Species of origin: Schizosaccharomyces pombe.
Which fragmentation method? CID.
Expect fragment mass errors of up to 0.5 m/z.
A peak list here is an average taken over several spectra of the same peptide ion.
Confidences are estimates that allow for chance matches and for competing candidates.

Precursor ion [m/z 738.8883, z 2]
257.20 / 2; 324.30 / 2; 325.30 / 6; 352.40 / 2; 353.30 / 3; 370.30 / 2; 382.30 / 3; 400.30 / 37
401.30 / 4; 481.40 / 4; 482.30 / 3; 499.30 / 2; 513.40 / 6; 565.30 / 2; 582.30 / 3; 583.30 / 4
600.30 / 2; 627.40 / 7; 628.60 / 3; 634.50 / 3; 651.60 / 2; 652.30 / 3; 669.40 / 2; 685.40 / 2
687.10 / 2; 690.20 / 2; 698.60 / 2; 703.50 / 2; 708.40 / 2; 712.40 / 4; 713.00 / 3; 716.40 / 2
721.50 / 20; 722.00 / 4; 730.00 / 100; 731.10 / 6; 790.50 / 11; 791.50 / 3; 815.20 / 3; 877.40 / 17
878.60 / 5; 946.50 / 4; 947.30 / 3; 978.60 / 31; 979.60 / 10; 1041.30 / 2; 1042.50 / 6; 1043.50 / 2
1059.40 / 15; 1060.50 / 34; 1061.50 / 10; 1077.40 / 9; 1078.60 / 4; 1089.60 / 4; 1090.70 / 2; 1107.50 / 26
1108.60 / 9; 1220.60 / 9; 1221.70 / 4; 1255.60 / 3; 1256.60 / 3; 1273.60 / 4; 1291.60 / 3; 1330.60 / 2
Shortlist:
  QGAIETSYNLPVGK	near certain, 99%
Formula: C65H105N17O22 | Explained intensity: 79% | Backbone bonds with an ion: 9 of 13 | From protein: Putative thiosulfate sulfurtransferase, mitochondrial (SPAC4H3.07c, Q10215) | Protein positions: 60-73 | Taxon: Schizosaccharomyces pombe | Order taken from the database: Q1-G2, P11-K14
Fragment ions:
257.20 / 2 "b3"; 324.30 / 2 "?"; 325.30 / 6 "?"; 352.40 / 2 "b4-18"; 353.30 / 3 "b4-17"; 370.30 / 2 "b4"; 382.30 / 3 "y4-18"; 400.30 / 37 "y4"
401.30 / 4 "y4+i"; 481.40 / 4 "?"; 482.30 / 3 "?"; 499.30 / 2 "b5"; 513.40 / 6 "y5"; 565.30 / 2 "?"; 582.30 / 3 "b6-18"; 583.30 / 4 "b6-17"
600.30 / 2 "b6"; 627.40 / 7 "y6"; 628.60 / 3 "y6+i"; 634.50 / 3 "?"; 651.60 / 2 "?"; 652.30 / 3 "?"; 669.40 / 2 "b7-18"; 685.40 / 2 "?"
687.10 / 2 "?"; 690.20 / 2 "?"; 698.60 / 2 "?"; 703.50 / 2 "?"; 708.40 / 2 "?"; 712.40 / 4 "?"; 713.00 / 3 "?"; 716.40 / 2 "?"
721.50 / 20 "?"; 722.00 / 4 "?"; 730.00 / 100 "parent-18^2"; 731.10 / 6 "?"; 790.50 / 11 "y7"; 791.50 / 3 "y7+i"; 815.20 / 3 "?"; 877.40 / 17 "y8"
878.60 / 5 "y8+i"; 946.50 / 4 "b9-18"; 947.30 / 3 "?"; 978.60 / 31 "y9"; 979.60 / 10 "y9+i"; 1041.30 / 2 "?"; 1042.50 / 6 "?"; 1043.50 / 2 "?"
1059.40 / 15 "b10-18"; 1060.50 / 34 "b10-17"; 1061.50 / 10 "b10-17+i"; 1077.40 / 9 "b10"; 1078.60 / 4 "b10+i"; 1089.60 / 4 "y10-18"; 1090.70 / 2 "?"; 1107.50 / 26 "y10"
1108.60 / 9 "y10+i"; 1220.60 / 9 "y11"; 1221.70 / 4 "y11+i"; 1255.60 / 3 "b12-18"; 1256.60 / 3 "?"; 1273.60 / 4 "?"; 1291.60 / 3 "y12"; 1330.60 / 2 "?"